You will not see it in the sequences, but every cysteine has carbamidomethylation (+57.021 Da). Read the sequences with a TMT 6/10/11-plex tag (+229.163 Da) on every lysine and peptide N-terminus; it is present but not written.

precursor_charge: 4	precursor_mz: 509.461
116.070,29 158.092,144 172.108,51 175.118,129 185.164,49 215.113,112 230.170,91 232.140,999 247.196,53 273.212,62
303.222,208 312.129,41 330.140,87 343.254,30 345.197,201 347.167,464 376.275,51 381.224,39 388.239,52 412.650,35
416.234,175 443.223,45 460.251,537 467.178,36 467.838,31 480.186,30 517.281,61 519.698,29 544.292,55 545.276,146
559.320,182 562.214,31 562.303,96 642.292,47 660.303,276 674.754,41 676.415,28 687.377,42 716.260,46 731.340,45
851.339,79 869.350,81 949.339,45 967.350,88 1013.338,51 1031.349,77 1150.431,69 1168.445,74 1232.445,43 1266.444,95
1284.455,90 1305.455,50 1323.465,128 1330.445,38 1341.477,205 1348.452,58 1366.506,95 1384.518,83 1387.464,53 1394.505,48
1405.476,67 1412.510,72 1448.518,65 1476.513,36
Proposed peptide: DAEDAM[+15.9949]DAMDGAVLDGR + a calcium ion in place of two protons (+37.947 Da) (site open)
Est. probability: 85%
Source protein: Serine/arginine-rich splicing factor 2 (Srsf2, Q62093)
Taxon: Mus musculus
Peak identities: 175.118 is y(1); 232.140 is y(2); 347.167 is y(3); 460.251 is y(4); 559.320 is y(5); 687.377 is y(7); 345.197 is b(1); 416.234 is b(2); 545.276 is b(3); 660.303 is b(4); 731.340 is b(5); 1031.349 is b(7); 1348.452 is b(10); 1405.476 is b(11); 1476.513 is b(12); 158.092 is y(1)-NH3; 215.113 is y(2)-NH3; 330.140 is y(3)-NH3; 443.223 is y(4)-NH3; 642.292 is b(4)-H2O; 967.350 is b(7)-CH4SO; 1013.338 is b(7)-H2O; 1284.455 is b(10)-CH4SO; 1330.445 is b(10)-H2O; 1341.477 is b(11)-CH4SO; 1387.464 is b(11)-H2O; 1412.510 is b(12)-CH4SO; 388.239 is a(2); 517.281 is a(3); 1448.518 is a(12); 230.170 is whole tag

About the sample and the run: The sample originates from Mus musculus. Ex vivo enhanced RNA interactome capture (eRIC) was used to define the RNA-bound proteomes of mouse brain, kidney and liver, comparing UV-crosslinked organ cryosections with non-crosslinked controls and with the total proteome input. Sample details: strain: C57BL/6J; genotype: wild type. Proteolytic enzyme: trypsin. Data acquired on Orbitrap Fusion Lumos.